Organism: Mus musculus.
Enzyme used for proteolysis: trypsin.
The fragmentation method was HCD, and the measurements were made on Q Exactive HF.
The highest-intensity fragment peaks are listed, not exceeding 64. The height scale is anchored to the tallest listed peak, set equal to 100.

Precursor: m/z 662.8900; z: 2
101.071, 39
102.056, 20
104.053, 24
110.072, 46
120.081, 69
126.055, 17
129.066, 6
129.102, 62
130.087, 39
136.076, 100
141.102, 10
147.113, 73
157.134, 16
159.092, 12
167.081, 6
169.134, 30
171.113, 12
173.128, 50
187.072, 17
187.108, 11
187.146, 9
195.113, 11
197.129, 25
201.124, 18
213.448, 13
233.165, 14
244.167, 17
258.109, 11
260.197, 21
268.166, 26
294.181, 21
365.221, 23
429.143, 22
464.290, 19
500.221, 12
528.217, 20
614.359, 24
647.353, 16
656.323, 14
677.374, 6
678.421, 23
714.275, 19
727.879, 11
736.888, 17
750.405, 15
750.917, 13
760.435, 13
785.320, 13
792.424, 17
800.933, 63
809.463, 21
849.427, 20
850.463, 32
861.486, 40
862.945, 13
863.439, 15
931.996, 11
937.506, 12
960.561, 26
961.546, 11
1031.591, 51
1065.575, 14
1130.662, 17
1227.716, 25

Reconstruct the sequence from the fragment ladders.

Neutral precursor mass: 1323.765 Da, from m/z 662.8900 at charge 2+.

y-ion series, C-terminus onward, starting at 19.018 (water plus a proton):
y1 147.113: +128.095 = K
y2 260.197: +113.084 = L/I
y? 647.353: +387.156 = an unread stretch
y? 760.435: +113.082 = L/I
y? 861.486: +101.051 = T
y? 960.561: +99.075 = V
y? 1031.591: +71.030 = A
y? 1130.662: +99.071 = V
y? 1227.716: +97.054 = P
Gap from the last y ion to MH+: 97.06 = P

The b series is read from the N-terminus and starts from a proton (1.007):
b2 195.113: +194.106 = a mass that would fit P + P
b3 294.181: +99.068 = V
b4 365.221: +71.040 = A
b5 464.290: +99.069 = V
b7 678.421: +214.131 = a gap, perhaps L/I + T
b8 809.463: +131.042 = M
b9 937.506: +128.043 = Q
b10 1065.575: +128.069 = Q
Remaining mass between the last b ion and MH+ - H2O: 241.19 = a gap, perhaps K + L/I

We match the spectrum to PPVAVTLMQQLK, calculated mass 1323.758 Da. The mass differences alone cannot distinguish L from I.

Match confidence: 99%
Peak identities: imm. Q (101.071) | imm. M (104.053) | y1-H2O (129.102) | y1-NH3 (130.087) | y1 (147.113) | b2 (195.113) | y2 (260.197) | PVA internal (268.166) | b3 (294.181) | b4 (365.221) | b5 (464.290) | y11^2 (614.359) | y5 (647.353) | b7 (678.421) | y6 (760.435) | b8 (809.463) | y7 (861.486) | b9 (937.506) | y8 (960.561) | y9 (1031.591) | b10 (1065.575) | y10 (1130.662) | y11 (1227.716)